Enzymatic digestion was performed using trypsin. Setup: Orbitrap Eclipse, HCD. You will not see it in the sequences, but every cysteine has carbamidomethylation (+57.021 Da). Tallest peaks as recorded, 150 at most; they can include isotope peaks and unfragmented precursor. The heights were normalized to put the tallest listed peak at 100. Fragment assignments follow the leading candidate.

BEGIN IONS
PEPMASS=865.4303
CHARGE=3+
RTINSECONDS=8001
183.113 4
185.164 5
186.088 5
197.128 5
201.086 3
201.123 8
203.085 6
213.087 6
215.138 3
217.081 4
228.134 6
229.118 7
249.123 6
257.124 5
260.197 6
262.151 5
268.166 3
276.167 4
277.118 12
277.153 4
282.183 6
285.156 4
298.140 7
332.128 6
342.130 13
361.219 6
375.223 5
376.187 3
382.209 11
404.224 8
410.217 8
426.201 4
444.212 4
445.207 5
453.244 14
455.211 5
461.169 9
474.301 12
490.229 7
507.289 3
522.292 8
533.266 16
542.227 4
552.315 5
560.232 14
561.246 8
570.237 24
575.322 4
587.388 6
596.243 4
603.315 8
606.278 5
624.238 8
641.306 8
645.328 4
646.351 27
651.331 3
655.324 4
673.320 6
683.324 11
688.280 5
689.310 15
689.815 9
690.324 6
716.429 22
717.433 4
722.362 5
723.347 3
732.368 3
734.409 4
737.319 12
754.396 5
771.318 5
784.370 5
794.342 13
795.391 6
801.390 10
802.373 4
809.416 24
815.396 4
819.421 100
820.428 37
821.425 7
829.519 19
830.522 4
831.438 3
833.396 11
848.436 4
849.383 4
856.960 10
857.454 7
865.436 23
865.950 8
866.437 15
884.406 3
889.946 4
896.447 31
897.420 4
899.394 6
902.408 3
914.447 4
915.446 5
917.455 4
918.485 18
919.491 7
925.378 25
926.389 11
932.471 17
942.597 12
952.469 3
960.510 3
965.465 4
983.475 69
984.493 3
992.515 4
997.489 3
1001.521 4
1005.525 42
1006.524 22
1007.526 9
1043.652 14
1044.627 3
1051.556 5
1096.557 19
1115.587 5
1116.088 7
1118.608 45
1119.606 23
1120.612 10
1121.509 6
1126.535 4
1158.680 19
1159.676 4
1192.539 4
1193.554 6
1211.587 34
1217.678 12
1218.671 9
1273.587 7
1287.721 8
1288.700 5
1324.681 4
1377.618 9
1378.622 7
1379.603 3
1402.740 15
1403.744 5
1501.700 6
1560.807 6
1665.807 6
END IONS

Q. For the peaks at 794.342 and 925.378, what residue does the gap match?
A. Difference 131.036, in line with methionine (M) (residue mass 131.040).

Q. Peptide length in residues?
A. A total of 24 residues.

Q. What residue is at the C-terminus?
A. Lysine [K].

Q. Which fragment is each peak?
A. y2 (260.197) | y3 (375.223) | y4 (522.292) | y5 (651.331) | y6 (722.362) | y7 (819.421) | y7++ (410.217) | y8 (918.485) | y9 (1005.525) | y10 (1118.608) | y11 (1217.678) | y12 (1288.700) | y13 (1402.740) | b2 (203.085) | b3 (332.128) | b4 (461.169) | b5 (624.238) | b6 (737.319) | b7 (794.342) | b8 (925.378) | b10 (1121.509) | b11 (1192.539) | b13 (1377.618) | a5 (596.243) | p+++ (865.436) | int. ANA (257.124) | int. PVA (268.166) | int. VAN (285.156) | int. PAE (298.140) | int. PVAN (382.209) | int. PAEF (445.207) | int. PVANA (453.244) | int. PVANAV (552.315) | int. PAEFD (560.232) | int. PAEFDL (673.320) | y7 M+1 (820.428) | y7 M+2 (821.425) | y8 M+1 (919.491) | b8 M+1 (926.389) | y9 M+1 (1006.524) | y9 M+2 (1007.526) | y10 M+1 (1119.606) | y10 M+2 (1120.612) | y11 M+1 (1218.671) | b13 M+1 (1378.622) | y13 M+1 (1403.744)

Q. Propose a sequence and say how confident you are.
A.
1) MAEEYLGMPVANAVISVPAEFDLK - 99%
Likely co-fragmented peptide: FEVNISELPDEIDISSYIEQTR, 3+, precursor 866.42. Ions: y2 (276.167) | b2 (277.118) | b3 (376.187) | y3 (404.224) | b4 (490.229) | y4 (533.266) | b5 (603.315) | y5 (646.351) | y6 (809.416) | y7 (896.447) | b8 (932.471) | y8 (983.475) | y9 (1096.557) | y10 (1211.587) | b11 (1273.587) | y11 (1324.681) | b13 (1501.700) | y14 (1665.807)